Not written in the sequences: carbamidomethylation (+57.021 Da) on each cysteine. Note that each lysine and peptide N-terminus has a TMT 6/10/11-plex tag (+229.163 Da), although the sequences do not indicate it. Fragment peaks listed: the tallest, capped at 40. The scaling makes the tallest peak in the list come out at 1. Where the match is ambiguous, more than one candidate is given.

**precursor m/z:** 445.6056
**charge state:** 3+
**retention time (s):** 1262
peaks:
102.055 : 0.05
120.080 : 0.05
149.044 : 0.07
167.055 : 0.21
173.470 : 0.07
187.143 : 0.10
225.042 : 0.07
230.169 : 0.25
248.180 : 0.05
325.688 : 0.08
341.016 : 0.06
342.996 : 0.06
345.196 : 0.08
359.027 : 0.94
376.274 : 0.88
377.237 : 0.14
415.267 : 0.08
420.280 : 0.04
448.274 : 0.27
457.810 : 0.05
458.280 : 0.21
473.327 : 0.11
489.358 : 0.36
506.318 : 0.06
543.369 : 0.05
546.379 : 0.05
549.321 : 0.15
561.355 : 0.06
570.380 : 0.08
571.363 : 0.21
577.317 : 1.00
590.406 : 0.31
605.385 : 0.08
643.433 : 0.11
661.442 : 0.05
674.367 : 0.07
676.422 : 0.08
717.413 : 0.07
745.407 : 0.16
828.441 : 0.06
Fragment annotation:
y1	376.274
y2	489.358
y3	590.406
y4	661.442
b1	377.237
b2	448.274
b3	577.317
b4	674.367
b5	745.407
y4-H2O	643.433
b6-H2O	828.441
a2	420.280
a3	549.321
a5	717.413
imm. E	102.055
imm. F	120.080
intact tag	230.169
Candidate peptides: {"FAEPATLK": "99%"}
PTMs: only the fixed ones
Molecular formula: C57[13C]8H105N11[15N]2O16
Precursor mass error: -4.6 ppm
Matched intensity: 58%
Cleavages seen: 7 of 7
Protein match: Putative calcium ion binding protein (CTHT_0009800, G0S0F1)
Position in protein: 15-22
Residues whose order the peaks leave open: none

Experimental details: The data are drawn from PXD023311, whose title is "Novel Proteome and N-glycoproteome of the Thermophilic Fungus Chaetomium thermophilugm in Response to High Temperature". Organism: Thermochaetoides thermophila. The sample: strain: CGMCC 3.17990; material: mycelium; medium: CCM medium; time: 3 days growth; temperature: 30, 50 and 55 °C mixed in one TMT set; fraction: 9. For digestion, trypsin was used. For these measurements the instrument was Q Exactive Plus and fragmentation was done by HCD.